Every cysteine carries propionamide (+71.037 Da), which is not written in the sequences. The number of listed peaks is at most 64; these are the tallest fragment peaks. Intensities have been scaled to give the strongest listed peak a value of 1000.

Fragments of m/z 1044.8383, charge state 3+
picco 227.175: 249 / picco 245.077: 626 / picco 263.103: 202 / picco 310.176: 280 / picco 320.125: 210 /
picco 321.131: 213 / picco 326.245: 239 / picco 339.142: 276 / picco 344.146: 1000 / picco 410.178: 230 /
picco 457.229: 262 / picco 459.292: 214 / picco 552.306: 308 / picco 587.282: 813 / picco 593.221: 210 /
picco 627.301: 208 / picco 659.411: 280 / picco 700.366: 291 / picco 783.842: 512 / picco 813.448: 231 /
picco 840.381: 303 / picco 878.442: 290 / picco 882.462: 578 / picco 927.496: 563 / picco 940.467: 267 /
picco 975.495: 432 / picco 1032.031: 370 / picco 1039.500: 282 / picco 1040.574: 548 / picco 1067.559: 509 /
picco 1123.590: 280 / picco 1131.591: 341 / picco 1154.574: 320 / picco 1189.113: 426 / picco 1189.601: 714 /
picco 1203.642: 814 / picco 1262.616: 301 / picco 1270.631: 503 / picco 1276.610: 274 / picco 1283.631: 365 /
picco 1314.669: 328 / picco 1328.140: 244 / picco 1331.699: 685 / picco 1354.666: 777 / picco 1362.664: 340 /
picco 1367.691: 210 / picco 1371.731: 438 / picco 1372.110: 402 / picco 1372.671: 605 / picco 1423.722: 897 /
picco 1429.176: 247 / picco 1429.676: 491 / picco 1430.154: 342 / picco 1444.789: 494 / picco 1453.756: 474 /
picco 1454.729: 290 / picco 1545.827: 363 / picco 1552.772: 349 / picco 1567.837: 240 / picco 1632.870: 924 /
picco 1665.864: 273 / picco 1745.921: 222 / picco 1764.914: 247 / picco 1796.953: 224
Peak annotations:
y4	552.306
y14++	882.462
y16++	975.495
y17++	1032.031
y18++	1067.559
y19++	1131.591
y20++	1189.113
y21++	1270.631
y22++	1328.140
b6	593.221
b25++	1429.176
y14-H2O	1745.921
y23-H2O++	1362.664
b25++ isotope	1429.676
Leading candidate: AGFDSDYDQALADIRENEQSLLEYLEK
Posterior probability: 90%
Runners-up: n/a
PTMs: none
Calculated monoisotopic mass: 3131.4571 Da
Mass error: +11.5 ppm
Bonds covered: 10 of 26
Species: Homo sapiens
Observed mass: 3131.493 Da
Order taken from the database: A1-S5, A12-D13, I14-E23, Y24-L25, E26-K27

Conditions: The sample was prepared from Homo sapiens. Digestion was done with trypsin. The measurements used Q Exactive HF as the mass spectrometer and HCD for fragmentation.